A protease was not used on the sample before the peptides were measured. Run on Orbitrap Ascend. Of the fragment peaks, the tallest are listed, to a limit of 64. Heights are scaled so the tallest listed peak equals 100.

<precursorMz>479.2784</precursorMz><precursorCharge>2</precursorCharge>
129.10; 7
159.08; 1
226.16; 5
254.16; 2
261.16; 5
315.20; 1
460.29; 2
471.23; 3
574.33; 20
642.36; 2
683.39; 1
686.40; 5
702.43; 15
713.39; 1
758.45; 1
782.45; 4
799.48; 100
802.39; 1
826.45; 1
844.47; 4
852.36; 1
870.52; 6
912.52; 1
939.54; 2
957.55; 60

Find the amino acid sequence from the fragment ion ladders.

With m/z 479.2784 and charge 2+, the precursor has a neutral mass of 956.542 Da.

y-ion series, C-terminus onward, starting at 19.018 (water plus a proton):
y? 460.29: +441.27 = residues left unassigned
y? 574.33: +114.04 = N
y? 702.43: +128.10 = K
y? 799.48: +97.05 = P
y? 870.52: +71.04 = A
MH+ exceeds the last y ion by 87.03, corresponding to S

b series | from N-terminus | start H+ (1.007):
b2 159.08: +158.07 = maybe A + S, or G + T; order not shown
b? 826.45: +667.37 = residues left unassigned
Last b -> MH+ - H2O (whole peptide): 113.09 = L/I

Joining the ladders at b 826.45 and y 460.29: 328.18 = residues left unassigned

Combined: SAPKN[gap 328.18]L. These steps give only the mass of each gap. Mass does not tell L from I, so L stands for either.

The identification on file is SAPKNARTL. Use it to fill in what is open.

ART weighs 328.186, for the gap of 328.18.
Peptide mass: 956.540 Da (calculated).

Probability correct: 99%
Peak annotations: 159.08 b2, 226.16 internal-PK, 460.29 y4, 574.33 y5, 702.43 y6, 782.45 y7-NH3, 799.48 y7, 826.45 b8, 870.52 y8, 957.55 prec